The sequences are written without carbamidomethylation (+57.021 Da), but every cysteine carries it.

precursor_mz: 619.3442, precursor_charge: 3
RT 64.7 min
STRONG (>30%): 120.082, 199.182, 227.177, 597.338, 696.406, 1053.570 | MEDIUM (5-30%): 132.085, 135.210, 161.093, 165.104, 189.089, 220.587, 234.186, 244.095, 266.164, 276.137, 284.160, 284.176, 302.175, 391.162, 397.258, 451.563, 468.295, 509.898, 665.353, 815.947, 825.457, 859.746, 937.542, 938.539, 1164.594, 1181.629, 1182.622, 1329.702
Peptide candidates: {"LLTSLFQDLQ[Deamidated]VEALHK": "99%"}
Chemical formula: C85H138N20O26 | Precursor error: +0.9 ppm | Cleavages seen: 10 of 15 | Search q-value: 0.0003 | Order not shown by the fragments: T3-F6, H15-K16
What each peak is: 199.182: a2; 227.177: b2; 1053.570: y9; 696.406: y6; 597.338: y5; 120.082: immonium F; 825.457: y7; 284.176: y2; 468.295: y4; 189.089: internal-TS; 284.160: internal-LTS-H2O; 397.258: y3; 266.164: y2-H2O; 302.175: internal-LTS; 1164.594: y10-NH3; 1181.629: y10; 938.539: y8; 276.137: internal-FQ; 244.095: internal-QD; 161.093: internal-TS-CO; 391.162: internal-FQD

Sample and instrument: The proteins had been digested by trypsin. Instrument: Orbitrap Exploris 480 (fragmentation by HCD).